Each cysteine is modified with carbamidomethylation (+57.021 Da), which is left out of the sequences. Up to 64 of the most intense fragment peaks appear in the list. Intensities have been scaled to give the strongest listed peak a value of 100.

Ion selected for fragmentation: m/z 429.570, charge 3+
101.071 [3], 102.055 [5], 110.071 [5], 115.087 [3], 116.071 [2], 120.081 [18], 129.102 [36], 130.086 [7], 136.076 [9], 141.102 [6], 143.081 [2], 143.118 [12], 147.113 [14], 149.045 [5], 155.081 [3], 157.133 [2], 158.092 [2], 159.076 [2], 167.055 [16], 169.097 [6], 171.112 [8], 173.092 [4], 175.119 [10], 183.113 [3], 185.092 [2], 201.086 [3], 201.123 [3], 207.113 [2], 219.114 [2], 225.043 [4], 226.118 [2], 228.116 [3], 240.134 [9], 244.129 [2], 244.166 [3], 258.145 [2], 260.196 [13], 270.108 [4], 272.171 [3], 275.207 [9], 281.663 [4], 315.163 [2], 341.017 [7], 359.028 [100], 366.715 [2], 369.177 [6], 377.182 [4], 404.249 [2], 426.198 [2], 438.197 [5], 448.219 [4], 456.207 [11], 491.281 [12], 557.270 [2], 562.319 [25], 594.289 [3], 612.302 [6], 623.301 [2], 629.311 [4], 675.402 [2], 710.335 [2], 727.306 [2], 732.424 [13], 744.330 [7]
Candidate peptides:
* PAAESVGIASEKK | 99%
Modifications: none
Chemical formula: C55H95N15O20
Explained intensity: 39%
Bond coverage: 11 of 12
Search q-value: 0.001
Source protein: Fe2OG dioxygenase domain-containing protein (AXG93_4689s1130, A0A176WKE4)
Location: 4-16
Taxon: Marchantia polymorpha
Neutral mass: 1285.688 Da
Peptide ends: one end was not made by the enzyme
Annotated peaks:
imm E	102.055
y1-H2O	129.102
y1-NH3	130.086
a2	141.102
y1	147.113
b2	169.097
internal-SVG-H2O	226.118
b3	240.134
internal-SVG	244.129
y2	275.207
y5^2	281.663
y7^2	366.715
b4	369.177
y3	404.249
b5-H2O	438.197
b5	456.207
y4	491.281
y5	562.319
b7-H2O	594.289
b7	612.302
y6	675.402
y7	732.424

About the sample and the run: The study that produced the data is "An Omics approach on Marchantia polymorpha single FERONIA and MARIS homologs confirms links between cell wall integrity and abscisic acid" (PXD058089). The sample was prepared from Marchantia polymorpha. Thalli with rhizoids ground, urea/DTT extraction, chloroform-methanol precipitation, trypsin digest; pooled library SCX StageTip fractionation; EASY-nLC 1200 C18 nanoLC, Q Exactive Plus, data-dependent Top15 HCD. Conditions of this sample: run type: fraction series; material: thallus with rhizoids; pooled conditions: Tak-1, Tak-2, Mpfer-1, Mpmri-1; extract: strong cation exchange fractionation; fraction: SCX fraction 7. Digestion was done with trypsin. Instrument and fragmentation method: Q Exactive Plus, HCD.